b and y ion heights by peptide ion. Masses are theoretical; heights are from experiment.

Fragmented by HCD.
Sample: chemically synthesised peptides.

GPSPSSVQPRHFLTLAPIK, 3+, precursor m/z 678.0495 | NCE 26
147.1128  102 y1+
155.0815  147 b2+
242.1135  191 b3+
357.2496  72 y3+
639.3229  37 b12++
646.8955  71 y11++
710.9248  61 y12++
760.4590  52 y13++
803.9750  90 y14++
838.4493  61 b16++
847.4910  130 y15++
896.0174  999 y16++
939.5334  528 y17++
943.5178  27 b18++

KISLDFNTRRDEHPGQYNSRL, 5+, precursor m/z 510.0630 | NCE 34
132.1019  158 y1+
242.1863  104 b2+
279.1683  8 b5++
288.2030  92 y2+
326.6743  29 y5++
329.2183  30 b3+
375.2350  665 y3+
390.7036  6 y6++
442.3024  9 b4+
449.5774  19 b11+++
467.7407  272 y8++
489.2780  999 y4+
492.5916  58 b12+++
538.2778  149 b13+++
557.3293  48 b5+
570.6288  12 b14+++
589.6359  92 b15+++
600.7914  10 y10++
616.3489  12 b10++
632.3221  32 b16+++
652.3413  534 y5+
658.3049  50 y11++
663.9928  35 y16+++
673.8624  54 b11++
702.3351  58 y17+++
738.3837  42 b12++
740.0298  19 y18+++
769.0405  132 y19+++
780.3999  129 y6+
806.9131  60 b13++
814.4060  52 y13++
837.4213  239 y7+
883.9503  83 b15++
934.4741  45 y8+

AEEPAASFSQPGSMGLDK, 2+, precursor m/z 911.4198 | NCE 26
147.1128  16 y1+
201.0870  116 b2+
262.1397  37 y2+
330.1296  84 b3+
375.2238  11 y3+
427.1823  24 b4+
432.2453  67 y4+
498.2195  61 b5+
563.2858  34 y5+
569.2566  164 b6+
650.3178  20 y6+
656.2886  84 b7+
662.8137  6 y13++
698.3323  4 y14++
707.3392  22 y7+
746.8586  999 y15++
803.3570  64 b8+
804.3920  599 y8+
811.3799  102 y16++
890.3890  39 b9+
932.4506  55 y9+
1018.4476  113 b10+
1019.4826  244 y10+
1166.5510  154 y11+
1253.5830  271 y12+
1259.5538  12 b13+
1324.6201  104 y13+
1390.5944  11 b14+
1395.6573  30 y14+
1492.7101  77 y15+